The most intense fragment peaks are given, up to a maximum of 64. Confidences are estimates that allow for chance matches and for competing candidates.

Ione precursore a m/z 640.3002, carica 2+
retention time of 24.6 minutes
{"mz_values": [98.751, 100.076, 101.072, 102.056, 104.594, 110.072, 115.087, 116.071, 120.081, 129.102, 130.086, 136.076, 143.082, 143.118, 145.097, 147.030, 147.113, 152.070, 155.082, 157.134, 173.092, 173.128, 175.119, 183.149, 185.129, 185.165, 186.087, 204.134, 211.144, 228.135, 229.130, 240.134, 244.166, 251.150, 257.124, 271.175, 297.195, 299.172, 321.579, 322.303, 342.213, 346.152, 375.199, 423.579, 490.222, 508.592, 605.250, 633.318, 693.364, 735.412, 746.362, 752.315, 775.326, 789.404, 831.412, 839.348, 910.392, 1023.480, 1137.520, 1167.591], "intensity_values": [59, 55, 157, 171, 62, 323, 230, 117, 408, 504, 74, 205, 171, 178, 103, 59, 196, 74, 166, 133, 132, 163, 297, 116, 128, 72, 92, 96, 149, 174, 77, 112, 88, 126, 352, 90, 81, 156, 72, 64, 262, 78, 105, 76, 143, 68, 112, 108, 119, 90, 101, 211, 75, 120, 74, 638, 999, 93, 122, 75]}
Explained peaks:
- 102.056: Imm-E
- 115.087: a2
- 120.081: Imm-F
- 143.082: b2
- 175.119: y1
- 186.087: internal-AGG
- 228.135: internal-GGI
- 229.130: a4
- 257.124: b4
- 299.172: internal-AGGI
- 375.199: y3
- 490.222: y4
- 605.250: y5
- 752.315: y6
- 839.348: y7
- 910.392: y8
- 1023.480: y9
- 1137.520: y11
Proposed sequence: AAGGIASFDDAER
How sure: 99%
Modified residues: none
Mass error: +1.4 ppm
Backbone bonds with an ion: 9 of 12
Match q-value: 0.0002
Protein: Deoxyribose-phosphate aldolase (deoC, B0MET2)
Location: 183-195
Precursor neutral mass: 1278.586 Da

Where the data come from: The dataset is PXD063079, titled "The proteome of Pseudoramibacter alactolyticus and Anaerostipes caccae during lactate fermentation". The study's record names Anaerostipes caccae and Pseudoramibacter alactolyticus. Recorded for this sample: material: cells; time: mid-exponential phase. Digest: trypsin. Spectra from Q Exactive, fragmentation method HCD.